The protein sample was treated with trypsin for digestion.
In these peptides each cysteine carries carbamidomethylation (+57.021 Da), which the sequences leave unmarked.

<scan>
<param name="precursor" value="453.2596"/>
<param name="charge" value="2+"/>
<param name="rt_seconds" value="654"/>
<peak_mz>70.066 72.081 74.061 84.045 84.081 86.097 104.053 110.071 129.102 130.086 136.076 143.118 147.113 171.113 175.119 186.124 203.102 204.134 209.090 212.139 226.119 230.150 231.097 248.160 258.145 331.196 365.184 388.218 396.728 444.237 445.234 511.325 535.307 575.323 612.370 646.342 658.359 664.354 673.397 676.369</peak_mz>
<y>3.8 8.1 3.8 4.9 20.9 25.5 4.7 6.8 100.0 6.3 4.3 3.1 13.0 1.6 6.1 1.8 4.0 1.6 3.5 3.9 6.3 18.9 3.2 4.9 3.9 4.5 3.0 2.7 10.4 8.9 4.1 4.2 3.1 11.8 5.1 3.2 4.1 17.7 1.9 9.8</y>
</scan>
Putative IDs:
#1 TKTPLM(ox)AK [0.75]
Peaks accounted for: 70.066 [immonium P], 74.061 [a1], 84.081 [immonium K-NH3], 86.097 [immonium L/I], 104.053 [immonium M], 129.102 [y1-H2O], 130.086 [y1-NH3], 147.113 [y1], 212.139 [b2-H2O], 230.150 [b2], 331.196 [b3], 365.184 [y3], 511.325 [y5-CH4SO], 575.323 [y5], 612.370 [y6-CH4SO], 658.359 [y6-H2O], 676.369 [y6]